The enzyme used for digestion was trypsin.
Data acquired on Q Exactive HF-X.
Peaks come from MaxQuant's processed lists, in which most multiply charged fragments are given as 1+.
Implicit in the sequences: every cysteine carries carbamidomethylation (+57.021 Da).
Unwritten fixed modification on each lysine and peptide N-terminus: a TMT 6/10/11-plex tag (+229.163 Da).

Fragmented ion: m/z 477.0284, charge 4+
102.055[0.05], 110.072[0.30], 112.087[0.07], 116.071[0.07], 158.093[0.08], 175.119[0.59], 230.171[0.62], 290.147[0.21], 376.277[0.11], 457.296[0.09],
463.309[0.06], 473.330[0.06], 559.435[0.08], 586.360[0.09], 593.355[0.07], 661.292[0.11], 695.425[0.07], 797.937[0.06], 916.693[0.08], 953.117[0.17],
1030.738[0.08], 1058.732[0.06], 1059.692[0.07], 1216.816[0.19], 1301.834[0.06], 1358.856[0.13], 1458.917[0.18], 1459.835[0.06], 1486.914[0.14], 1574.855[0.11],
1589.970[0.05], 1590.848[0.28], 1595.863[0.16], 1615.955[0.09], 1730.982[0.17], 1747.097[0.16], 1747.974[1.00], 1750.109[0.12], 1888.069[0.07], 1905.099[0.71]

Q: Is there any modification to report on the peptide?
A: No modifications to list.

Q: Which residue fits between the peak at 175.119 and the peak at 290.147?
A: The difference is 115.028, which corresponds to aspartate (D), residue mass 115.027.

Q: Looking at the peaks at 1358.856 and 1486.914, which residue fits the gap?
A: With a residue mass of 128.059, glutamine (Q) matches the gap of 128.058.

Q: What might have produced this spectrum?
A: KKNWGGQEDR (confidence 0.99)

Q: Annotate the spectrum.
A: 1905.10: precursor, 230.17: whole tag, 175.12: y1, 290.15: y2, 1458.92: a7, 1730.98: b9, 1486.91: b7, 1358.86: b6, 661.29: y6, 1615.96: b8, 559.44: a1, 158.09: y1-NH3, 1030.74: a3, 916.69: a2, 112.09: imm. R-NH3, 1058.73: b3, 1301.83: b5, 102.06: imm. E

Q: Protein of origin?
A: Pre-B-cell leukemia transcription factor-interacting protein 1 (PBXIP1, Q96AQ6), residues 502 to 511.